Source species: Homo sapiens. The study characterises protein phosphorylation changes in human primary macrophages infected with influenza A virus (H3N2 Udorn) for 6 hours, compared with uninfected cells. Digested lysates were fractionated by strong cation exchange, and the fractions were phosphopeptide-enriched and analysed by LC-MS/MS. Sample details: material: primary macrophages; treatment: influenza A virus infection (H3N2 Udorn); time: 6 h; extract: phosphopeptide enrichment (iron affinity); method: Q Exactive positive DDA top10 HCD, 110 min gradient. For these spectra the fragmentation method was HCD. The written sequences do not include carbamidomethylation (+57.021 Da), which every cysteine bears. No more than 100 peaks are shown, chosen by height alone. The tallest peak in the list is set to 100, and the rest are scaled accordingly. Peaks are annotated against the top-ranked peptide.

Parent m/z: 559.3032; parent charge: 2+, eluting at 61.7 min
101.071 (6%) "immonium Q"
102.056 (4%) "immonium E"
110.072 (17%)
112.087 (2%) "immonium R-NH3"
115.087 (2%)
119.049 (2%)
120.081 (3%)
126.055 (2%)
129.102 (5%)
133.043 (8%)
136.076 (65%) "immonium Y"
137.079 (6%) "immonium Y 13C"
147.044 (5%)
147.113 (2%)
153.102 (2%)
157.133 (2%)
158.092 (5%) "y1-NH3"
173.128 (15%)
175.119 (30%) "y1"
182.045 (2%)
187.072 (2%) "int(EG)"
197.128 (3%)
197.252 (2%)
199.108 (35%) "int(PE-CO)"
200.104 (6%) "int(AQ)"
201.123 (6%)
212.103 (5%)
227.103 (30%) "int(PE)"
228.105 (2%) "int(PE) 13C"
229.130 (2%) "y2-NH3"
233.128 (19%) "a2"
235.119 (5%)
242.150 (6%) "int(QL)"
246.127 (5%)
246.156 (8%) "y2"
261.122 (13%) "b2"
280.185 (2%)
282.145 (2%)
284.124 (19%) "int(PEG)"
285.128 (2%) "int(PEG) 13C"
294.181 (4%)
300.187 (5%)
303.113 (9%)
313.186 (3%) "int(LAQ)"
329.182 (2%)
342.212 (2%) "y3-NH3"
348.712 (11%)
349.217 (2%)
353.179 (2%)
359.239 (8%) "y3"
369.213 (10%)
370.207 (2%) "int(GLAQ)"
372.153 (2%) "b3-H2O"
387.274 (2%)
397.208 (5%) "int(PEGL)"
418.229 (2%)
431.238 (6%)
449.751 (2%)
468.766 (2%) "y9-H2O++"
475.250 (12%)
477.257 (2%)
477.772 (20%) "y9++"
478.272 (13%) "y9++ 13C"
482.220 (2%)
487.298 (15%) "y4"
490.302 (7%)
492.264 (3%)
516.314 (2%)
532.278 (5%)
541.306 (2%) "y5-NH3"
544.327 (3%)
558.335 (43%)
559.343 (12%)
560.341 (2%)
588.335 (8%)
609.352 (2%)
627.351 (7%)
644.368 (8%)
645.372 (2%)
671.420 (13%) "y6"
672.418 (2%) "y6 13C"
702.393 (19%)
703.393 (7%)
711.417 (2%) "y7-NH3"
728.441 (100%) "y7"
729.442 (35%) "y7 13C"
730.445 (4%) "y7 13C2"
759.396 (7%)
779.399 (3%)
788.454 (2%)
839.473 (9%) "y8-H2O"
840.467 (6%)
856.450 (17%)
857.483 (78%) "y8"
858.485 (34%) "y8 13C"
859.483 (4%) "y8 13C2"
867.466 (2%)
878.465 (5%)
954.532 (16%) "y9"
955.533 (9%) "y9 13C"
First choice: YPEGLAQLAR 0.99
Modifications: none | Molecular formula: C50H80N14O15 | Monoisotopic mass: 1116.5928 Da | Share of listed intensity explained: 66% | Bond coverage: 8 of 9 | Source protein: V-type proton ATPase subunit d 1 (ATP6V0D1, P61421) | Residues: 248-257 | Organism: Homo sapiens | Stretches of unproven order: L5-A6